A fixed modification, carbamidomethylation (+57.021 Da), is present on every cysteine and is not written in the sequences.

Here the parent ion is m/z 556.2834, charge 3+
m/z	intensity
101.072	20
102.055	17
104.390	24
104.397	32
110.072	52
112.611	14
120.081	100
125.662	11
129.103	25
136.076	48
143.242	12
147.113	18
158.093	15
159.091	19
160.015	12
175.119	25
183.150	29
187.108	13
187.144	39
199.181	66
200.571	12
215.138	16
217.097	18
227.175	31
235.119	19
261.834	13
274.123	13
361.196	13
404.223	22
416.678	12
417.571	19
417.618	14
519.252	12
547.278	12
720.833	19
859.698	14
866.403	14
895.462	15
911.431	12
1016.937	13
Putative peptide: ILPGPHWEAFDAASR - 0.90
Mods: none
Molecular formula: C77H111N21O21
Calculated mass: 1665.8263 Da
Precursor mass error: +1.2 ppm
Species: Bordetella bronchiseptica
Residues the ladder does not order: P3-W7, E8-F10, A12-S14
Assignments: immonium E at 102.055; immonium H at 110.072; immonium F at 120.081; y1-NH3 at 158.093; immonium W at 159.091; y1 at 175.119; a2 at 199.181; b2 at 227.175; int PH at 235.119; y4 at 404.223; y5 at 519.252; y13^2 at 720.833; y8 at 866.403

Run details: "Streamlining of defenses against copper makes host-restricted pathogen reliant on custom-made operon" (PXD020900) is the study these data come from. Sample organism: Bordetella bronchiseptica. Experimental condition: material: cells; medium: Stainer-Scholte medium. Protease: trypsin. The mass spectrometer was Q Exactive.